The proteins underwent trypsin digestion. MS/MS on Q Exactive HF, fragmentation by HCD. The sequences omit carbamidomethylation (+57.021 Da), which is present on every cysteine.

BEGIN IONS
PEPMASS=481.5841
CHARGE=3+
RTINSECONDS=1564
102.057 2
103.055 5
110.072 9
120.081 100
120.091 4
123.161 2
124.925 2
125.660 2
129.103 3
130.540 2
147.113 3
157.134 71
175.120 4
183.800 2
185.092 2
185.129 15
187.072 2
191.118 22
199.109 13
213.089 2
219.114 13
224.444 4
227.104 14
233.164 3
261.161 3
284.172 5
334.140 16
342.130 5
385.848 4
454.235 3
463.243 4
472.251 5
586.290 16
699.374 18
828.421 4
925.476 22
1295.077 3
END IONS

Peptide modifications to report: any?
The answer is no.

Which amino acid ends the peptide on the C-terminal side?
K, lysine.

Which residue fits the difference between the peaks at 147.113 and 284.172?
Gap of 137.059 observed, consistent with residue mass 137.059 for histidine (H).

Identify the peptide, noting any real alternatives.
ALFADPEINSTHK
Match confidence: 0.99

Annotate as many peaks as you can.
ion	m/z
E immonium	102.057
H immonium	110.072
F immonium	120.081
y1-H2O	129.103
y1	147.113
a2	157.134
DP-CO internal	185.092
b2	185.129
AD internal	187.072
FA-CO internal	191.118
PE-CO internal	199.109
DP internal	213.089
FA internal	219.114
PE internal	227.104
LF-CO internal	233.164
LF internal	261.161
y2	284.172
FAD internal	334.140
DPE internal	342.130
y4-H2O	454.235
y8(2+)	463.243
y4	472.251
y5	586.290
y6	699.374
y7	828.421
y8	925.476

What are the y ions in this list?
y1, y2, y4, y5, y6, y7 and y8.

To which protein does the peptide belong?
Threonine synthase (SMACR_08873, A0A8S8ZFR0), residues 232 to 244.

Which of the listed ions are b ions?
b2.